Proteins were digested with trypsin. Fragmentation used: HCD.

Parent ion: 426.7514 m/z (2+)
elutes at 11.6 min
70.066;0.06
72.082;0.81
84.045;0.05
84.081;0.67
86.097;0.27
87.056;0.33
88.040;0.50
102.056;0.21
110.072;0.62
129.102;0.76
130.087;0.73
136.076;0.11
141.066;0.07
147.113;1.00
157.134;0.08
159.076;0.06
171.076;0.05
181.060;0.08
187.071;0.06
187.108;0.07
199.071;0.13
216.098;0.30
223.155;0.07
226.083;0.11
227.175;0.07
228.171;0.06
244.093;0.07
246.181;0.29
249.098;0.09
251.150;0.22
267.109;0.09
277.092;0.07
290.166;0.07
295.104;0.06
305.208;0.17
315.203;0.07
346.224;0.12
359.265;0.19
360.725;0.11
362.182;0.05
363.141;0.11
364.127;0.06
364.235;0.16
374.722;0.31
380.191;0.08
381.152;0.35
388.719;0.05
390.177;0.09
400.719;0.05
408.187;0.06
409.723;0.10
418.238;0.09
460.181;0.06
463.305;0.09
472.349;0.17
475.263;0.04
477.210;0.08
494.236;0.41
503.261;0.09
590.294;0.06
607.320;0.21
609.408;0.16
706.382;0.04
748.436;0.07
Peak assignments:
mz,ion
147.113,y(1) +K
246.181,y(2) +V
359.265,y(3) +I
472.349,y(4) +L
609.408,y(5) +H
305.208,y(5)²⁺
244.093,b(2) +NE
381.152,b(3) +H
494.236,b(4) +L
607.320,b(5) +I
706.382,b(6) +V
129.102,y(1)-H2O
130.087,y(1)-NH3
228.171,y(2)-H2O
360.725,y(6)-H2O²⁺
226.083,b(2)-H2O
363.141,b(3)-H2O
364.127,b(3)-NH3
477.210,b(4)-NH3
590.294,b(5)-NH3
87.056,a(1)
216.098,a(2)
418.238,precursor-NH3²⁺
223.155,internal HL-CO
227.175,internal LI
249.098,internal EH-H2O
251.150,internal HL
267.109,internal EH
362.182,internal EHL-H2O
364.235,internal HLI
380.191,internal EHL
463.305,internal HLIV
72.082,immonium V
84.045,immonium E-H2O
84.081,immonium K-NH3
86.097,immonium L/I
102.056,immonium E
110.072,immonium H
Peptide: NEHLIVK
Certainty: almost certain
PTMs: none
Chemical formula: C38H65N11O11
Monoisotopic mass: 851.4865 Da
Share of listed intensity explained: 78%
Bonds covered: 5 of 6
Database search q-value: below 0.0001